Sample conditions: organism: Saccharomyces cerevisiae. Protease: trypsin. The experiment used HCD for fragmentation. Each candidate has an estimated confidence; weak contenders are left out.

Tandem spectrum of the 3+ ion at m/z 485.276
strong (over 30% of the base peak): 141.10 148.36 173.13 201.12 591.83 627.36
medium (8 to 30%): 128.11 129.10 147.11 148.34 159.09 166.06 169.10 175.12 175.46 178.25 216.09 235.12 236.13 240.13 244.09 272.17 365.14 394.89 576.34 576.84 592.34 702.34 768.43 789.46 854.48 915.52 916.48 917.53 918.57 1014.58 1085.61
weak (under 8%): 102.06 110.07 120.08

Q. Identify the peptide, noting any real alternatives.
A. SIAPAVFGHEAVKK (firm, 99%)

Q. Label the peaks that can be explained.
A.
102.06 → E immonium
110.07 → H immonium
120.08 → F immonium
129.10 → y1-18
141.10 → int(AP-28)
147.11 → y1
169.10 → int(AP)
173.13 → a2
201.12 → b2
240.13 → int(APA)
394.89 → y11^3
591.83 → y11^2
627.36 → y12^2
768.43 → y7
915.52 → y8
1014.58 → y9
1085.61 → y10